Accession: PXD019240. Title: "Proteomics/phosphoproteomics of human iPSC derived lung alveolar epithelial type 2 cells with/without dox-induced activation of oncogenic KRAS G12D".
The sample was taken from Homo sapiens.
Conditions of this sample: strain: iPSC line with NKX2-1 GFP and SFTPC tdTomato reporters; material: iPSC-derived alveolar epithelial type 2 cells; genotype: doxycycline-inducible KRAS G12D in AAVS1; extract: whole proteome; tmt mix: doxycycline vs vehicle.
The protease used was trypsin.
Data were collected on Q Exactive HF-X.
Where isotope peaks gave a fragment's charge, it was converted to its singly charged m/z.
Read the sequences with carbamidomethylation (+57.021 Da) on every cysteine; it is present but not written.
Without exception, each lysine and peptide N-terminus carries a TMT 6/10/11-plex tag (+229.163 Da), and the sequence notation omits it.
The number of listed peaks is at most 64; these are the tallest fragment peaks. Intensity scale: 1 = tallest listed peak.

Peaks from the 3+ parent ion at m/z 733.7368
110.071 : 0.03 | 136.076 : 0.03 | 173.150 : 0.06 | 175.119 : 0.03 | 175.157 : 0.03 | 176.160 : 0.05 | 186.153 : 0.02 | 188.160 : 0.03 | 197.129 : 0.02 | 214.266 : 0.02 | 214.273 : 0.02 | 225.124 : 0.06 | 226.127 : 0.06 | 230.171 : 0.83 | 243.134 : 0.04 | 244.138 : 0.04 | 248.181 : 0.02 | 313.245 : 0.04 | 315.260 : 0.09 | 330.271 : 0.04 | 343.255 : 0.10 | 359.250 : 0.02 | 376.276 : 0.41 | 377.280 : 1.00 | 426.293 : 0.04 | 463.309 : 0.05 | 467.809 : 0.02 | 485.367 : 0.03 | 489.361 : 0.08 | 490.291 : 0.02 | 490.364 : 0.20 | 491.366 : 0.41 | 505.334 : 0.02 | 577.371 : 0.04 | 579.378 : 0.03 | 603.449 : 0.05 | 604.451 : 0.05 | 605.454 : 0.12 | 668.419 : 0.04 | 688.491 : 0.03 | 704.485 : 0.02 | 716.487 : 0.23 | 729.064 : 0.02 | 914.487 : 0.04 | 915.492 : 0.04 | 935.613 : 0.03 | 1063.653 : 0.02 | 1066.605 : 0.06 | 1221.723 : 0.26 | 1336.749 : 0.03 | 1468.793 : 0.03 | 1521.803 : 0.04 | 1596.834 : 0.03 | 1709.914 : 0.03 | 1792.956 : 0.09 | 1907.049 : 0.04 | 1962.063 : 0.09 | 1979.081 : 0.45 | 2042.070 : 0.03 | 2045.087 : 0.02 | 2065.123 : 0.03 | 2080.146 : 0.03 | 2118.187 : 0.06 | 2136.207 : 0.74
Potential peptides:
1. LM[+15.9949]IEMDGTENKSK - almost certain, 99%
Modified residues: oxidation on M2 | Chemical formula: C85[13C]12H166N19[15N]3O30S2 | Matched intensity: 31% | Protein's organism: Homo sapiens | Residues whose order the peaks leave open: E4-M5, G7-T8, N10-K11
Ions assigned:
110.071 : 0.03 <?> | 136.076 : 0.03 <?> | 173.150 : 0.06 <?> | 175.119 : 0.03 <?> | 175.157 : 0.03 <?> | 176.160 : 0.05 <?> | 186.153 : 0.02 <?> | 188.160 : 0.03 <?> | 197.129 : 0.02 <?> | 214.266 : 0.02 <?> | 214.273 : 0.02 <?> | 225.124 : 0.06 <?> | 226.127 : 0.06 <?> | 230.171 : 0.83 <cleaved tag> | 243.134 : 0.04 <?> | 244.138 : 0.04 <?> | 248.181 : 0.02 <?> | 313.245 : 0.04 <?> | 315.260 : 0.09 <a1> | 330.271 : 0.04 <?> | 343.255 : 0.10 <b1> | 359.250 : 0.02 <y1-NH3> | 376.276 : 0.41 <y1> | 377.280 : 1.00 <?> | 426.293 : 0.04 <b2-CH4SO> | 463.309 : 0.05 <y2> | 467.809 : 0.02 <y4++> | 485.367 : 0.03 <?> | 489.361 : 0.08 <?> | 490.291 : 0.02 <b2> | 490.364 : 0.20 <?> | 491.366 : 0.41 <?> | 505.334 : 0.02 <?> | 577.371 : 0.04 <?> | 579.378 : 0.03 <?> | 603.449 : 0.05 <?> | 604.451 : 0.05 <?> | 605.454 : 0.12 <?> | 668.419 : 0.04 <b4-CH4SO> | 688.491 : 0.03 <?> | 704.485 : 0.02 <?> | 716.487 : 0.23 <?> | 729.064 : 0.02 <?> | 914.487 : 0.04 <b6-CH4SO> | 915.492 : 0.04 <?> | 935.613 : 0.03 <?> | 1063.653 : 0.02 <y5> | 1066.605 : 0.06 <?> | 1221.723 : 0.26 <y7> | 1336.749 : 0.03 <y8> | 1468.793 : 0.03 <?> | 1521.803 : 0.04 <?> | 1596.834 : 0.03 <y10> | 1709.914 : 0.03 <y11> | 1792.956 : 0.09 <y12-CH4SO> | 1907.049 : 0.04 <?> | 1962.063 : 0.09 <?> | 1979.081 : 0.45 <?> | 2042.070 : 0.03 <?> | 2045.087 : 0.02 <?> | 2065.123 : 0.03 <?> | 2080.146 : 0.03 <?> | 2118.187 : 0.06 <?> | 2136.207 : 0.74 <?>